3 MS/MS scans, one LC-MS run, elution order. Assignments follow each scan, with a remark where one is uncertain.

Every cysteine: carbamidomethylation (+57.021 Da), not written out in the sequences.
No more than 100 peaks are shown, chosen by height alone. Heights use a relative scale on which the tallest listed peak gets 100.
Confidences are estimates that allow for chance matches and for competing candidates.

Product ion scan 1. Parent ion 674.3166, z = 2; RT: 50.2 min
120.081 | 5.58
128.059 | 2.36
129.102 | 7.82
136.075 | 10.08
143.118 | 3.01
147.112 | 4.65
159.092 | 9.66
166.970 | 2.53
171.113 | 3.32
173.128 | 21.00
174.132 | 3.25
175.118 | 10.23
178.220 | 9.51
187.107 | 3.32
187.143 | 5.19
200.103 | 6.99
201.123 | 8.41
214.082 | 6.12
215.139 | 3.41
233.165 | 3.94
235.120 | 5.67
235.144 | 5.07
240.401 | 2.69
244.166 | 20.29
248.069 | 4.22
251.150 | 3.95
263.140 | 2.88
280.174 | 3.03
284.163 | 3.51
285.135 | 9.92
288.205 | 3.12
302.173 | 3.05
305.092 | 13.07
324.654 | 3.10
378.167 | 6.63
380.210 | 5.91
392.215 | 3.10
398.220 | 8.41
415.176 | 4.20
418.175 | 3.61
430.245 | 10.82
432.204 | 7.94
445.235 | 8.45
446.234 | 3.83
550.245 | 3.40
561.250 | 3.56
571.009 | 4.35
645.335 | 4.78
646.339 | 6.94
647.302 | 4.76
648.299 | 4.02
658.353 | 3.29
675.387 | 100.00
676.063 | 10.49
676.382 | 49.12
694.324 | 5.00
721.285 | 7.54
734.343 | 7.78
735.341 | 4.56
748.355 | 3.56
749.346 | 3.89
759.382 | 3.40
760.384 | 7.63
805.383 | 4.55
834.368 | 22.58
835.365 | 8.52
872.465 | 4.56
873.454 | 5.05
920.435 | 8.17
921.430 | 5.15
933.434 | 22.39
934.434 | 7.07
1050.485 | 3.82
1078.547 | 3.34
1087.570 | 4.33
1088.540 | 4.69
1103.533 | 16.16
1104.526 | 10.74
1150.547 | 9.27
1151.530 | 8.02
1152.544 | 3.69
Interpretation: no confident match

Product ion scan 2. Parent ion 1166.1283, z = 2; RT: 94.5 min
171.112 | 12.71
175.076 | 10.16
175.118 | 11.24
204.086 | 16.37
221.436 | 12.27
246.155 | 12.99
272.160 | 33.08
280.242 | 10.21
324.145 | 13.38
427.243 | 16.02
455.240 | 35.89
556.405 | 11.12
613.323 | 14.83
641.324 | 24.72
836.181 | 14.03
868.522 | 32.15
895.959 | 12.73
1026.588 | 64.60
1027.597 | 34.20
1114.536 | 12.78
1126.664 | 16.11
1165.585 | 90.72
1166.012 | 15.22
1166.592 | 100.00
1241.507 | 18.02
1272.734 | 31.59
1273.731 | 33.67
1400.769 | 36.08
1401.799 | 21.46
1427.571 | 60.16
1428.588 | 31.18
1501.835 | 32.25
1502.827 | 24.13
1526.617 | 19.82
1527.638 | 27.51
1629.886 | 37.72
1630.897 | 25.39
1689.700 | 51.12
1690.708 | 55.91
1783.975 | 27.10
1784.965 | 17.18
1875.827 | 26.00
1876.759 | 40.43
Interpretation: unknown
Seems to contain ions of: AFVHWYVGEGMEEGEFSEAR, charge 2, m/z 1165.51; its peaks: 175.118 = y1, 246.155 = y2, 455.240 = b4, 641.324 = b5, 1241.507 = y11, 1427.571 = y13, 1689.700 = y15

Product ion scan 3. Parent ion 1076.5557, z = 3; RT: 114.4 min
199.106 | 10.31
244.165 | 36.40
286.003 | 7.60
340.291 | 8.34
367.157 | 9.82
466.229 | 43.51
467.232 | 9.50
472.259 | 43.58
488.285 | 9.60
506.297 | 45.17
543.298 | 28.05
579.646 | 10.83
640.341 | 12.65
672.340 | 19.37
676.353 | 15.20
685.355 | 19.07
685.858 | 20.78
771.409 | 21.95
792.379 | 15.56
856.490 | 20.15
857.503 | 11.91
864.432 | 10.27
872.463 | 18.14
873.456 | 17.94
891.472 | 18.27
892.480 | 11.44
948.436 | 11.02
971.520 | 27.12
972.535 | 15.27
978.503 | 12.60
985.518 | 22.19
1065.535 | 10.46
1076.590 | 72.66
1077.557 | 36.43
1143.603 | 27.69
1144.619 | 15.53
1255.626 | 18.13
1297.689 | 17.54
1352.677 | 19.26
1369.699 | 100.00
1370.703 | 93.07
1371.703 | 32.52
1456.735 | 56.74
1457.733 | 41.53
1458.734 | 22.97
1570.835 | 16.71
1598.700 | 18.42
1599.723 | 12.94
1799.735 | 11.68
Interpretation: no reliable match
Seems to contain ions of: KYTLPPGVDPTQVSSSLSPEGTLTVEAPMPK, charge 3, m/z 1076.22; its peaks: 244.165 = y2, 472.259 = y4, 506.297 = b4, 543.298 = y5, 672.340 = y6, 771.409 = y7, 856.490 = b8, 971.520 = b9, 1143.603 = y11, 1369.699 = y13, 1456.735 = y14

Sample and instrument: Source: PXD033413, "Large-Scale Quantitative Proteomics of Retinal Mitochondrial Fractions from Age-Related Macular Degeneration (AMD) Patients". Organism of origin: Homo sapiens. Digestion protease: trypsin. The data come from Orbitrap Fusion Lumos.